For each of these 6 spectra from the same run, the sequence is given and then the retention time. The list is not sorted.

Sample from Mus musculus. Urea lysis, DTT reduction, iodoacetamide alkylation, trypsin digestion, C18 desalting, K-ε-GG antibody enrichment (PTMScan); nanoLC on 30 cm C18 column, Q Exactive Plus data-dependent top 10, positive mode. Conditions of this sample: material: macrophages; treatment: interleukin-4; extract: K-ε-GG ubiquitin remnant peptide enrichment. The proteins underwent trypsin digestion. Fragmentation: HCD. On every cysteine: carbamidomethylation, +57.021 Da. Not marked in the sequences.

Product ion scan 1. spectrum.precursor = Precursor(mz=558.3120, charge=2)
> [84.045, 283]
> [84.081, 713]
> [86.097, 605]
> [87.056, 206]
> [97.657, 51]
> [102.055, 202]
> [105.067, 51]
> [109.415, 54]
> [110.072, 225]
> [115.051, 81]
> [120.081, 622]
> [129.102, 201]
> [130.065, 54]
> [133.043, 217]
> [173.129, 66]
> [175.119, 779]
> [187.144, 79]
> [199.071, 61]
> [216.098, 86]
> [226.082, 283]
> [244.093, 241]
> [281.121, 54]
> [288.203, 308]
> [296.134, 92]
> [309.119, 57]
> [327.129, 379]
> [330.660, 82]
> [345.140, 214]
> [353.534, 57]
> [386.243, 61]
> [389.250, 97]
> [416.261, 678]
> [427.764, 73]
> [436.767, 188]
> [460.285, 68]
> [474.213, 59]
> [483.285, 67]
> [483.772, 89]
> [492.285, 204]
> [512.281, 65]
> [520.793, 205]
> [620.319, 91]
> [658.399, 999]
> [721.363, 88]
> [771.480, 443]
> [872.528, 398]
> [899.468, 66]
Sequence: ENTLK[+114.0429]QIR
Chance of being right: 99%
Other contenders: none found
What each peak is:
658.399 y4
175.119 y1
416.261 y3
86.097 imm(L/I)
771.480 y5
872.528 y6
327.129 b3-H2O
288.203 y2
226.082 b2-H2O
84.045 imm(E-H2O)
244.093 b2
345.140 b3
87.056 imm(N)
102.055 a1
436.767 y6++
216.098 a2
427.764 y6-H2O++
386.243 y5++
Recorded at 28.3 min

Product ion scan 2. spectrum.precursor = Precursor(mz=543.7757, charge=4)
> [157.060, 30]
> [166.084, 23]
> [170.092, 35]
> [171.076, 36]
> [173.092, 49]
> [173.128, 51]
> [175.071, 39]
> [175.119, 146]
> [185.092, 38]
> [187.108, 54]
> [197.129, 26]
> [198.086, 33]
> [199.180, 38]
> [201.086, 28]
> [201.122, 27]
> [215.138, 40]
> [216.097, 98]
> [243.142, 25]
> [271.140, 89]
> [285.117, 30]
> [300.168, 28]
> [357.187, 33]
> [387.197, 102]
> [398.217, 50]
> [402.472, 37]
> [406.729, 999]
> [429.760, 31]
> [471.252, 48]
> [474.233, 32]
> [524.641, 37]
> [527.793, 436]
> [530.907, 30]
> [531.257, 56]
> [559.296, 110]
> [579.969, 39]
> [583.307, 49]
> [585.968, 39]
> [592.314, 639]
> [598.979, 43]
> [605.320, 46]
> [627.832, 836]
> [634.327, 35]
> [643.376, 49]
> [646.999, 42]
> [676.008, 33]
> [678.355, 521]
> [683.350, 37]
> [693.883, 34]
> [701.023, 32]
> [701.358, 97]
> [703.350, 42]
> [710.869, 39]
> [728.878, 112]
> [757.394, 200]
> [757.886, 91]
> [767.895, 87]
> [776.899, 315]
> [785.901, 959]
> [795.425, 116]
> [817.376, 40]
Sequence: AGSSGK[+114.0429]GGTTAELEPRPTWR
Chance of being right: 99%
Other contenders: none found
What each peak is:
406.729 y6++
785.901 y14++
627.832 y10++
592.314 y9++
678.355 y11++
527.793 y8++
776.899 y14-H2O++
757.394 y13++
175.119 y1
795.425 y6-NH3
728.878 y12++
559.296 y4
387.197 int SGK[+114.0429]
216.097 b3
398.217 y6-NH3++
173.092 int TA
583.307 y9-H2O++
471.252 y7++
817.376 b9
175.071 int SS
198.086 b3-H2O
357.187 int GK[+114.0429]G
701.023 y19+++
474.233 int SSGK[+114.0429]
157.060 int SS-H2O
285.117 b4-H2O
201.086 int AE
300.168 int GK[+114.0429]
Recorded at 39.6 min

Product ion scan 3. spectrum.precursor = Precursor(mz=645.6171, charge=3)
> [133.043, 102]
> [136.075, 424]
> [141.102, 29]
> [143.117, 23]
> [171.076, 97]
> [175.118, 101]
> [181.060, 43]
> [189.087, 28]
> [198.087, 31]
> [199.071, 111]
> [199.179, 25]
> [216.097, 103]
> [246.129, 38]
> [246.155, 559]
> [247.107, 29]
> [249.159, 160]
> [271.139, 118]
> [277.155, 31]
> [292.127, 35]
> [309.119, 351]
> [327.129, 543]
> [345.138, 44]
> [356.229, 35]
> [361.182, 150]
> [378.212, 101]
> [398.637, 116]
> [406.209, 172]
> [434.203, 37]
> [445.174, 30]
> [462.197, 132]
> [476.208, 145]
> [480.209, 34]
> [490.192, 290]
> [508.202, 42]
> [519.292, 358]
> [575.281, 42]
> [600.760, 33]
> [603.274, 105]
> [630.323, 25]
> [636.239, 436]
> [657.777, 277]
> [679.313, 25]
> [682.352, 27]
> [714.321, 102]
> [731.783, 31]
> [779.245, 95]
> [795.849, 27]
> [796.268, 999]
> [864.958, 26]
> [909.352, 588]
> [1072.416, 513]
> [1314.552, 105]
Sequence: ESQYIK[+114.0429]YLCCDDAR
Chance of being right: 99%
Other contenders: none found
What each peak is:
796.268 y6
909.352 y7
246.155 y2
327.129 b3-H2O
1072.416 y8
636.239 y5
136.075 imm(Y)
519.292 int YIK[+114.0429]
490.192 b4-H2O
657.777 y9++
406.209 int K[+114.0429]Y
249.159 int YI-CO
361.182 y3
476.208 y4
398.637 y6++
199.071 b2-H2O
1314.552 y9
603.274 b5-H2O
216.097 int SQ
133.043 imm(C(cam))
714.321 y10++
175.118 y1
378.212 int K[+114.0429]Y-CO
779.245 y6-NH3
345.138 b3
508.202 b4
356.229 int IK[+114.0429]
292.127 int QY
480.209 a4
198.087 int SQ-H2O
277.155 int YI
189.087 a2
682.352 int YIK[+114.0429]Y
795.849 y11++
Recorded at 51.1 min

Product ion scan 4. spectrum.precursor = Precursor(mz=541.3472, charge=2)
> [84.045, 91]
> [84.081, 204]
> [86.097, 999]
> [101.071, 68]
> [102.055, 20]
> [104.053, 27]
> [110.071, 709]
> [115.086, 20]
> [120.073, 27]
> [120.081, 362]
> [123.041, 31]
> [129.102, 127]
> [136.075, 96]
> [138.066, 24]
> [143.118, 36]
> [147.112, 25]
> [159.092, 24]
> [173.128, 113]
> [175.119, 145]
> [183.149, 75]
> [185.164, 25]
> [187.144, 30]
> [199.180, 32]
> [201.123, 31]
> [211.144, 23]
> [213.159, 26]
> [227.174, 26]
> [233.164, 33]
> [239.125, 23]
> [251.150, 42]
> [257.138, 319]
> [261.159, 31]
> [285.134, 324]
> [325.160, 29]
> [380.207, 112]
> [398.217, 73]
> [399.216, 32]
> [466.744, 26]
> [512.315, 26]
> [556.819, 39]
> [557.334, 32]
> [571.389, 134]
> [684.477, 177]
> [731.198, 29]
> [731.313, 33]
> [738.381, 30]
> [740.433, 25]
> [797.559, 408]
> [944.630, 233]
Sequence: HFLIGILLR
Chance of being right: 99%
Other contenders: none found
What each peak is:
86.097 imm(L/I)
110.071 imm(H)
797.559 y7
120.081 imm(F)
285.134 b2
257.138 a2
944.630 y8
684.477 y6
175.119 y1
571.389 y5
380.207 b3-H2O
398.217 b3
233.164 int FL-CO
199.180 int LI-CO
261.159 int FL
227.174 int LI
Recorded at 73.0 min

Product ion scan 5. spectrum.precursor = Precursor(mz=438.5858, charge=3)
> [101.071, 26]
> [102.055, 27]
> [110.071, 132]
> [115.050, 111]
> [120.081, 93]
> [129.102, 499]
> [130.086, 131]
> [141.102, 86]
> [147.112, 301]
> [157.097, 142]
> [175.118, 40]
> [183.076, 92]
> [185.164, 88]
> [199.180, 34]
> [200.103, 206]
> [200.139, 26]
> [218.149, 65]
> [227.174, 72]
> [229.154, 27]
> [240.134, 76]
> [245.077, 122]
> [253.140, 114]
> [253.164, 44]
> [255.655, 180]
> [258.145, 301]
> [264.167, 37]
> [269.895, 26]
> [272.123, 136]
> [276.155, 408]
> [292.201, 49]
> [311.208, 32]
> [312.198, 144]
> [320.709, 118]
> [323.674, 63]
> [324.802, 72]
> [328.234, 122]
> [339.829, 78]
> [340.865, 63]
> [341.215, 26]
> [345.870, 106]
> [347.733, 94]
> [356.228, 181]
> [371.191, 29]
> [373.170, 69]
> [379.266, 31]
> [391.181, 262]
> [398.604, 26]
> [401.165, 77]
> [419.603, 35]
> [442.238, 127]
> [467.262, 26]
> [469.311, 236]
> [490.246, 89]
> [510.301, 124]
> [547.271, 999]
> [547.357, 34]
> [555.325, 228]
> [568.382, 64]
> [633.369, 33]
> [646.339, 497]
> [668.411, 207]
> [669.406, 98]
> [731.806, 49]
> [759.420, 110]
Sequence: AQK[+114.0429]LLVGVDEK
Chance of being right: 99%
Other contenders: none found
What each peak is:
547.271 y5
129.102 y1-H2O
646.339 y6
276.155 y2
147.112 y1
258.145 y2-H2O
391.181 y3
469.311 int K[+114.0429]LL
555.325 b4
668.411 b5
200.103 b2
356.228 int K[+114.0429]L
157.097 int VG
272.123 int GVD
130.086 y1-NH3
442.238 b3
328.234 int K[+114.0429]L-CO
245.077 int DE
759.420 y7
183.076 b2-NH3
490.246 y4
401.165 int GVDE
227.174 int LL
373.170 y3-H2O
568.382 int K[+114.0429]LLV
323.674 y6++
199.180 int LL-CO
371.191 int VGVD
102.055 imm(E)
101.071 imm(Q)
Recorded at 39.3 min

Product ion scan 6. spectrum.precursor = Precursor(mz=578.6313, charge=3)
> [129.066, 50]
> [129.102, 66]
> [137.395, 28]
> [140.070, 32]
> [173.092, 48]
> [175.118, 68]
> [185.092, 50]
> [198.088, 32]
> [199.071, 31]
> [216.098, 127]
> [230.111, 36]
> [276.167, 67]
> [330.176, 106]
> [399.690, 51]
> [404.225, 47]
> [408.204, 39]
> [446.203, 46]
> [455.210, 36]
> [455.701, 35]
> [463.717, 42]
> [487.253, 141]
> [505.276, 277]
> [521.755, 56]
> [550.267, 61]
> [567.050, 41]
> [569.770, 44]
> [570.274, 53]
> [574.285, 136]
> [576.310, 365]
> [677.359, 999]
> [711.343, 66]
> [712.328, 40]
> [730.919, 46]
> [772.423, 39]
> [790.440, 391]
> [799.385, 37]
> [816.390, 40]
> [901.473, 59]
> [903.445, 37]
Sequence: QTK[+114.0429]EQSQLTATQTR
Chance of being right: 99%
Other contenders: none found
What each peak is:
677.359 y6
790.440 y7
576.310 y5
505.276 y4
487.253 y4-H2O
216.098 int QS
330.176 y6-H2O++
175.118 y1
276.167 y2
711.343 b5-H2O
901.473 y8-NH3
399.690 b6-H2O++
173.092 int TA
404.225 y3
463.717 b7-H2O++
712.328 b5-NH3
816.390 b6
772.423 y7-H2O
230.111 b2
198.088 int QS-H2O
Recorded at 24.3 min